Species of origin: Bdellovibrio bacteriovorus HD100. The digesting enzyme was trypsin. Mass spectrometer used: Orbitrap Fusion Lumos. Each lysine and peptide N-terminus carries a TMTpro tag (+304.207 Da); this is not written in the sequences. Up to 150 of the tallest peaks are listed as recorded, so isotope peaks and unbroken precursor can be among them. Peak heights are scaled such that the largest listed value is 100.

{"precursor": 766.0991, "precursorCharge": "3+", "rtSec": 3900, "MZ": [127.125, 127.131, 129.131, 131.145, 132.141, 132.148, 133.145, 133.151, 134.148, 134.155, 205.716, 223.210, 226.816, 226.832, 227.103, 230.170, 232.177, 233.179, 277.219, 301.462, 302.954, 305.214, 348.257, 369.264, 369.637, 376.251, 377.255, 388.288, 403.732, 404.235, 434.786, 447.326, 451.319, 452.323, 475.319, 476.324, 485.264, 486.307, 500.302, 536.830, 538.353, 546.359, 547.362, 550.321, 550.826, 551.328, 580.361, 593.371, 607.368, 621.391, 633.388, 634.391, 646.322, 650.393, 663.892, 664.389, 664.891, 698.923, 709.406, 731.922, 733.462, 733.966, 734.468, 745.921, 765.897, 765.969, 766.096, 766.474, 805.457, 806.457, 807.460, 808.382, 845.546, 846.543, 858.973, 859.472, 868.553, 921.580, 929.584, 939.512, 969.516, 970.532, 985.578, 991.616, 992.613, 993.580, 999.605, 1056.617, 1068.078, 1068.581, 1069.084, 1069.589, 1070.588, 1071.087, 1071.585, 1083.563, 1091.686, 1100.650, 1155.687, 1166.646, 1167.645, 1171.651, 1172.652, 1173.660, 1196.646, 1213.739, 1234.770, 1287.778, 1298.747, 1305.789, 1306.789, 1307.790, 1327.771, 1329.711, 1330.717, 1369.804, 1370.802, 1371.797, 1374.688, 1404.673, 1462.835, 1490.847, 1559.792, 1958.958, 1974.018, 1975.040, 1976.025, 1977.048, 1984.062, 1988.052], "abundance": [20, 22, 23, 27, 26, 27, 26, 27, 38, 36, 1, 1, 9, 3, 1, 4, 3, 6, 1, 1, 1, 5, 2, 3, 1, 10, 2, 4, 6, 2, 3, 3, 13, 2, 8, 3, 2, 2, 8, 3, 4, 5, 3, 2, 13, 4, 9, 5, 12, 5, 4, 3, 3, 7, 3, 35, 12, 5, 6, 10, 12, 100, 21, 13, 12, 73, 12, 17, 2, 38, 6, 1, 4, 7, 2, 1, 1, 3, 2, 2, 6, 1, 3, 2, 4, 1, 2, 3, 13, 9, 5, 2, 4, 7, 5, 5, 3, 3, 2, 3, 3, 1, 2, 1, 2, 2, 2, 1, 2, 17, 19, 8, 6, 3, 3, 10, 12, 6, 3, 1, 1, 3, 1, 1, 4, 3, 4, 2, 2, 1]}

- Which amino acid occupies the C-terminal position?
  Lysine, i.e. K.

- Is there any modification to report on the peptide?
  No, none to report.

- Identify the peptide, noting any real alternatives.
  KMMTLNYPEEK
Assignment confidence: near certain

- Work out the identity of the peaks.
  y1 at 451.319 | y2 at 580.361 | y3 at 709.406 | y4 at 806.457 | y4²⁺ at 403.732 | y5 at 969.516 | y5²⁺ at 485.264 | y6 at 1083.563 | y7 at 1196.646 | b1²⁺ at 369.264 | b2 at 868.553 | b2²⁺ at 434.786 | b3 at 999.605 | b3²⁺ at 500.302 | b4 at 1100.650 | b4²⁺ at 550.826 | b5 at 1213.739 | b5²⁺ at 607.368 | b6 at 1327.771 | b6²⁺ at 664.389 | b7 at 1490.847 | b7²⁺ at 745.921 | b9²⁺ at 858.973 | a7 at 1462.835 | p³⁺ at 766.096 | intact tag at 305.214 | reporter ion at 127.125 | reporter ion at 127.131 | reporter ion at 129.131 | reporter ion at 131.145 | reporter ion at 132.141 | reporter ion at 132.148 | reporter ion at 133.145 | reporter ion at 133.151 | reporter ion at 134.148 | reporter ion at 134.155 | y4²⁺ M+1 at 404.235 | y1 M+1 at 452.323 | b4²⁺ M+1 at 551.328 | b6²⁺ M+1 at 664.891 | y4 M+1 at 807.460 | b9²⁺ M+1 at 859.472

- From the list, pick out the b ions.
  b1, b2, b3, b4, b5, b6, b7 and b9.

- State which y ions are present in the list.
  y1, y2, y3, y4, y5, y6 and y7.

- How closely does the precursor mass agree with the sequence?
  The expected m/z is 766.1002, making the error -1.5 ppm.